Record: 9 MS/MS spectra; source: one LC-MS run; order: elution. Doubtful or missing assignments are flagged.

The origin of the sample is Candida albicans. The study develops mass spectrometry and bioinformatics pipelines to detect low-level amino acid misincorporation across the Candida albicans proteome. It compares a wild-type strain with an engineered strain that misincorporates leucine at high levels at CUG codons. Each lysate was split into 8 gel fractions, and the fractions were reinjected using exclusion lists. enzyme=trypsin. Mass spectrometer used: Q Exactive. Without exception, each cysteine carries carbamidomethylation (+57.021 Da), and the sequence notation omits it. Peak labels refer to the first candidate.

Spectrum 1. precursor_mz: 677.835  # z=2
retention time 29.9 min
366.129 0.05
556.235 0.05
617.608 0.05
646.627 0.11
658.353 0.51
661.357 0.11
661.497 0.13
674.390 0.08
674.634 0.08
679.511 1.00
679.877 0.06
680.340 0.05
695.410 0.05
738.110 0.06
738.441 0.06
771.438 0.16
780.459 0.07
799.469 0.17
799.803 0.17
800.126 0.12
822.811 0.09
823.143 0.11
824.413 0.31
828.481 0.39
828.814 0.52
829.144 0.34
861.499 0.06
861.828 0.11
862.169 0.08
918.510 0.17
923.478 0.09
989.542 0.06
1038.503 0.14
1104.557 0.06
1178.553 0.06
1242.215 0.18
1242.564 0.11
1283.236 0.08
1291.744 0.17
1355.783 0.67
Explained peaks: 658.353: y5, 918.510: y7, 771.438: y6, 989.542: y8, 1104.557: y9, 366.129: b3
Candidate: YSDAFIPEKER [high]
Formula: C61H91N15O20; Explained intensity: 15%; Taxon: Candida albicans; Residues the ladder does not order: Y1-S2, P7-R11

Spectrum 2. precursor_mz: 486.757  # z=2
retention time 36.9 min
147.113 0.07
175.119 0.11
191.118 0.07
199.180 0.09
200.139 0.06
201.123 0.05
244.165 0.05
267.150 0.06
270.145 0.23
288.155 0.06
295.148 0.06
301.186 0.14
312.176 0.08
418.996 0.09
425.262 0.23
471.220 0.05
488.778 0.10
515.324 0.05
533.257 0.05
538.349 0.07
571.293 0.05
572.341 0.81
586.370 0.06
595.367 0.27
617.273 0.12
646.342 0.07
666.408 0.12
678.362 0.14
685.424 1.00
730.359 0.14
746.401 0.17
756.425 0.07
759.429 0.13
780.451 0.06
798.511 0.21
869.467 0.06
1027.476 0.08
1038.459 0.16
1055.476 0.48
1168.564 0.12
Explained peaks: 678.362: y6, 147.113: y1, 267.150: a2, 295.148: b2
Candidate: FFIETSTK [moderate]
Likely co-fragmented peptide: SSIIGTIGPK, charge 2, m/z 486.79; its peaks: 244.165: y2, 288.155: b3, 301.186: y3, 572.341: y6, 685.424: y7, 798.511: y8

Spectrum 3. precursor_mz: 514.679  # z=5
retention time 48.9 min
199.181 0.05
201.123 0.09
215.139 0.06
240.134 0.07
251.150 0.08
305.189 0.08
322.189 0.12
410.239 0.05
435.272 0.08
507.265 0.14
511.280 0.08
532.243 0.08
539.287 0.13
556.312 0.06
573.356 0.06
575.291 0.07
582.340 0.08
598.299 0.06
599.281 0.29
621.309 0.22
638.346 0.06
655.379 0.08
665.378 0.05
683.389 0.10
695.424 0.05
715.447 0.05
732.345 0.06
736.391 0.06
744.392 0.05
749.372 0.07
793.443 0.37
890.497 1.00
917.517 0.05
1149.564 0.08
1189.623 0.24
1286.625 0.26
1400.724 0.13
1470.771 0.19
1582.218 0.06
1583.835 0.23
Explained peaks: 599.281: b5-NH3, 1286.625: y12, 1583.835: y15, 1470.771: y14, 322.189: ALH internal, 1149.564: y11, 435.272: LALH internal, 511.280: precursor-NH3^5, 575.291: y11++, 598.299: b5-H2O, 410.239: y7++
Candidate: QPKFDLGSLLALHGEGSTEEKGKK [low]

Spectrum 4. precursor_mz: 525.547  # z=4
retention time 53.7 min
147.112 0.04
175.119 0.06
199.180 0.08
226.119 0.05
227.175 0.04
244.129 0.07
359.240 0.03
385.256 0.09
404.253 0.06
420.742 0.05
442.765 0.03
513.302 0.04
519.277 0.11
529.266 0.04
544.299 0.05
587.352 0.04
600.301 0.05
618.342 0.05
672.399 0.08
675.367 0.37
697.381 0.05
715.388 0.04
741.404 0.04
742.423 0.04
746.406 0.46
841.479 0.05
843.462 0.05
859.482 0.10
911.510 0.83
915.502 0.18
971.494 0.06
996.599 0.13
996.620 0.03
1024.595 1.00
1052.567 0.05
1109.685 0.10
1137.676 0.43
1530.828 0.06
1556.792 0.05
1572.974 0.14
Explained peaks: 915.502: y8, 385.256: y3, 199.180: a2, 1530.828: y13, 175.119: y1, 1052.567: y9, 227.175: b2, 715.388: y12++
Candidate: ILDKVTYTLHPTFANPIR [high]
Formula: C98H155N25O26; Explained intensity: 11%; Taxon: Candida albicans; Residues the ladder does not order: D3-V5, Y7-L9, P11-N15, P16-I17

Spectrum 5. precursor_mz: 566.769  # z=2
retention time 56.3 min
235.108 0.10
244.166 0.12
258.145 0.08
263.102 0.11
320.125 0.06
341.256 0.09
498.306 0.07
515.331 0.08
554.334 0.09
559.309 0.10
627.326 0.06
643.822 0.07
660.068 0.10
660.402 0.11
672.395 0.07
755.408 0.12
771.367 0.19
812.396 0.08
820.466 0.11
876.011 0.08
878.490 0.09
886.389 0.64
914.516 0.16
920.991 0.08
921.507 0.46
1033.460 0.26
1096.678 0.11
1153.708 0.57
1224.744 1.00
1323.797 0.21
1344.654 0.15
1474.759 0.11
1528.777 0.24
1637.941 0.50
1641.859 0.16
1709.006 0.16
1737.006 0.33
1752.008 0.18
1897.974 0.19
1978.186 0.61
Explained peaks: 886.389: y7, 1033.460: y8, 771.367: y6
Candidate: VFDFDQFSK [high]
Formula: C54H73N11O16; Explained intensity: 13%; Taxon: Candida albicans; Residues the ladder does not order: F4-K9

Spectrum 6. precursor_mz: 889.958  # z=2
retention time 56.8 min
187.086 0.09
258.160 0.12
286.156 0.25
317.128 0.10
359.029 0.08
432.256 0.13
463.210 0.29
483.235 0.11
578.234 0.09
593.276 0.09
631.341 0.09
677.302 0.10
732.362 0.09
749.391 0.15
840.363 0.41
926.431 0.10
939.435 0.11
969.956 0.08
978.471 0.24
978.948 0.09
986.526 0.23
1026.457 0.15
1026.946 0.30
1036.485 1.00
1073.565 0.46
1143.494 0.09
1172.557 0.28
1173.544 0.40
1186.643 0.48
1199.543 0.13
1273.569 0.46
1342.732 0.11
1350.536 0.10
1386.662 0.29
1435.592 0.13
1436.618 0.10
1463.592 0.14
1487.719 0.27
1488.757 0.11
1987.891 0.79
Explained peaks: 1186.643: y12, 1073.565: y11, 986.526: y10, 1342.732: y14, 631.341: y6, 593.276: b5
Candidate: IYCGVLSGANIANEVAK [high]
Formula: C77H127N21O25S; Explained intensity: 16%; Taxon: Candida albicans; Residues the ladder does not order: I1-C3, G4-V5, G8-I11, A12-K17

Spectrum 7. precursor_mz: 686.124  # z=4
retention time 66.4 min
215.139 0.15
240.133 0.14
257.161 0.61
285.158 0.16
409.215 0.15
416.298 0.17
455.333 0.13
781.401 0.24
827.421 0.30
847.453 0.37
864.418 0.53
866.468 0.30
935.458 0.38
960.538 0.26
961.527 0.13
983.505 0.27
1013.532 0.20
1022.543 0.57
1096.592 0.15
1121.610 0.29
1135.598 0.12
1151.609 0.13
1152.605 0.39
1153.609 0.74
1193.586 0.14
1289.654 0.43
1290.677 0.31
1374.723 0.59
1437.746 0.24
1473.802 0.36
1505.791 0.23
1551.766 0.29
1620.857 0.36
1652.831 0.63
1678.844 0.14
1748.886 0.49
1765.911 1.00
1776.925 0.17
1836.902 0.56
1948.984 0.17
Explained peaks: 1374.723: y14, 1022.543: b10, 1289.654: b26-NH3++, 847.453: y9, 1620.857: y16, 1473.802: y15, 827.421: b16++, 1121.610: b11, 960.538: y10, 781.401: b7, 409.215: b4
Candidate: LSAHPQFLAGVFVGNDKIGEGIGSSLK [high]
Formula: C124H197N33O37; Explained intensity: 30%; Taxon: Candida albicans; Residues the ladder does not order: L1-H4, P5-F7, L8-G10, G14-D16, G19-K27

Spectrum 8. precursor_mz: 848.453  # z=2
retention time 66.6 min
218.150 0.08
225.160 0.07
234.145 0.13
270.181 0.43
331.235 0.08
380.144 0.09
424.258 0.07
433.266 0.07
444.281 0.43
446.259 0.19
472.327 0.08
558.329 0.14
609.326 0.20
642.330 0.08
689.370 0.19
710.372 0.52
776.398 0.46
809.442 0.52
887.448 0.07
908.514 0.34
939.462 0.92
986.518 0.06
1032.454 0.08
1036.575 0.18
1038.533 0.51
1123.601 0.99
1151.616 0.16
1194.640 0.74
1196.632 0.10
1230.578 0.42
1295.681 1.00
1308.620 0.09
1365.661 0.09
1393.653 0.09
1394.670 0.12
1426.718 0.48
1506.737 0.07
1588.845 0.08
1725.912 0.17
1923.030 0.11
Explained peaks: 1295.681: y12, 1123.601: y10, 1194.640: y11, 710.372: y6, 809.442: y7, 1426.718: y13, 270.181: b3, 908.514: y8, 609.326: y5, 446.259: y4, 1036.575: y9, 1365.661: b13, 380.144: TYD internal, 331.235: y3, 642.330: b7-H2O, 218.150: y2, 986.518: b10
Candidate: GVLMTASQVVTYDIAK [very high]
Formula: C75H126N18O24S; Explained intensity: 57%; Taxon: Candida albicans; Residues the ladder does not order: G1-L3, A15-K16
Likely co-fragmented peptide: VVKEQESSVEDYLVYSMNPISK, charge 3, m/z 848.76; its peaks: 234.145: y2, 444.281: y4, 558.329: y5, 689.370: y6, 776.398: y7, 887.448: b8, 939.462: y8, 1038.533: y9, 1151.616: y10, 1230.578: b11, 1393.653: b12, 1506.737: b13

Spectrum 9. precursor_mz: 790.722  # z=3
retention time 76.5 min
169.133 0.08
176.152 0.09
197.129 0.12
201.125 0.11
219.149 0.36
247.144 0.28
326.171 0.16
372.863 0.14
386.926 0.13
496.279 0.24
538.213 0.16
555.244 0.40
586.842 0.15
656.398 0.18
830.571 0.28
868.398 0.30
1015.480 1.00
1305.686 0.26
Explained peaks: 1015.480: y8, 555.244: PVEND internal, 219.149: a2, 868.398: y7, 247.144: b2, 496.279: y4, 326.171: PVE internal, 197.129: PV internal, 169.133: PV-CO internal
Candidate: FVVDVAAPVENDVFDQESYVK [low]